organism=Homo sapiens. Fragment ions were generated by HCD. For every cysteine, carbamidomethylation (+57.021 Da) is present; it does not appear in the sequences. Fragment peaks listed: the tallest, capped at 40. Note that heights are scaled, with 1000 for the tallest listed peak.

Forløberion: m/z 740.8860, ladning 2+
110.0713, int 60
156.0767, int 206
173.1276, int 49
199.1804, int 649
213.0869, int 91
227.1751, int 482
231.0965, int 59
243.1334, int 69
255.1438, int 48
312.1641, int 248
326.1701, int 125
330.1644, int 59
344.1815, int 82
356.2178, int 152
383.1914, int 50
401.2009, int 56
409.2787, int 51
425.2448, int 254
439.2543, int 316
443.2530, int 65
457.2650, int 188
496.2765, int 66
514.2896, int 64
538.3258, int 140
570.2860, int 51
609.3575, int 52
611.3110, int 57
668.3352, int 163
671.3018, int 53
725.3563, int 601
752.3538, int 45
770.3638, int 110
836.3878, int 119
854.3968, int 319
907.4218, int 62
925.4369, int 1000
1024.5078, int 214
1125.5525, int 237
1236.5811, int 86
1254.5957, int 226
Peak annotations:
| m/z | ion |
|---|---|
| 156.0767 | y1 |
| 255.1438 | y2 |
| 312.1641 | y3 |
| 611.3110 | y6 |
| 668.3352 | y7 |
| 725.3563 | y8 |
| 854.3968 | y9 |
| 925.4369 | y10 |
| 1024.5078 | y11 |
| 1125.5525 | y12 |
| 1254.5957 | y13 |
| 227.1751 | b2 |
| 356.2178 | b3 |
| 457.2650 | b4 |
| 836.3878 | y9-H2O |
| 907.4218 | y10-H2O |
| 1236.5811 | y13-H2O |
| 439.2543 | b4-H2O |
| 538.3258 | b5-H2O |
| 609.3575 | b6-H2O |
| 199.1804 | a2 |
| 213.0869 | ET-H2O internal |
| 231.0965 | ET internal |
| 243.1334 | IE internal |
| 326.1701 | IET-H2O internal |
| 330.1644 | ETV internal |
| 344.1815 | IET internal |
| 401.2009 | ETVA internal |
| 443.2530 | IETV internal |
| 110.0713 | H immonium |
Proposed peptides:
#1 IIETVAEGGGELGVH - confident, 99%
Modifications: none
Monoisotopic mass: 1479.7569 Da
Precursor error: +0.4 ppm
Share of listed intensity explained: 89%
Bond coverage: 11 of 14
Taxon: Homo sapiens
Stretches of unproven order: G10-L12